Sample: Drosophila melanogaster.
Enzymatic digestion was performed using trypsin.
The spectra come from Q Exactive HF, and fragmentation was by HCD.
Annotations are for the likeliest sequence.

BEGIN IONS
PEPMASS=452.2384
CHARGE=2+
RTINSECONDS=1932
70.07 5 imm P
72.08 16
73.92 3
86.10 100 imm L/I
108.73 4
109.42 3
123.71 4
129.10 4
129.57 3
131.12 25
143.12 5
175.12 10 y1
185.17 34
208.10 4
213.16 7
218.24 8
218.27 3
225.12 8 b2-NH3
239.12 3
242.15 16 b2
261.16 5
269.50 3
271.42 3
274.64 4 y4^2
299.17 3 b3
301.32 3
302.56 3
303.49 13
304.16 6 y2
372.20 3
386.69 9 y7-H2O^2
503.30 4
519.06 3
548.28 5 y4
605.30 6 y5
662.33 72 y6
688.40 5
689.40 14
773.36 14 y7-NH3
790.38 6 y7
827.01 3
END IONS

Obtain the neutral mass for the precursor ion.
In daltons, 902.462, from (m/z − 1.00728) × 2.

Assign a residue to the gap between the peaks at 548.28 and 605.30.
Observed difference: 57.02. Matching residue: glycine (G). Residue mass: 57.02.

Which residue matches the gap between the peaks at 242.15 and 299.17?
Observed difference: 57.02. Matching residue: glycine (G). Residue mass: 57.02.

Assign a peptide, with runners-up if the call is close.
LQGGPFER (confidence 0.99)

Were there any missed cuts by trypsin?
It has none.

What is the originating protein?
Hsc70Cb, isoform G (Hsp110, M9MSL3), residues 628 to 635.